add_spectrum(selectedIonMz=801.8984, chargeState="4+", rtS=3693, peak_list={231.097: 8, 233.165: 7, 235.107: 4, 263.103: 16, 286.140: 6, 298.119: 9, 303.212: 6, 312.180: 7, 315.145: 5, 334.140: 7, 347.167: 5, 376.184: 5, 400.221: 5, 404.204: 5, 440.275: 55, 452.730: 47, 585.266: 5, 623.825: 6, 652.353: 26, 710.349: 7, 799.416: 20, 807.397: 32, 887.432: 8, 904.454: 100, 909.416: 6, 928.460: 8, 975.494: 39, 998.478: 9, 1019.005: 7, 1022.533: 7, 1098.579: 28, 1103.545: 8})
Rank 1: VLFDAVC[Carbamidomethyl]NHLNLVEGDYFGLEFPDHRK
Match confidence: weak, 60%
Other possibilities: something unlisted, weak, 40%
Precursor neutral mass: 3203.564 Da
Peaks accounted for:
303.212,y(2) +RK
440.275,y(3) +H
652.353,y(5) +PD
799.416,y(6) +F
400.221,y(6)++
928.460,y(7) +E
1098.579,y(9) +GL
286.140,internal DAV
334.140,internal FDA
376.184,internal LFD

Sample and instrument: The sample is from Mus musculus. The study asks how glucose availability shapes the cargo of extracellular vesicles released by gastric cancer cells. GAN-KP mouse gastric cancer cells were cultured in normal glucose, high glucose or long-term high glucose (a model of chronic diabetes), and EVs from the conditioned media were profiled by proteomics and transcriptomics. Recorded for this sample: strain: GAN-KP gastric cancer cells; material: extracellular vesicles from conditioned medium. The enzyme used for digestion was trypsin. Acquired on Q Exactive.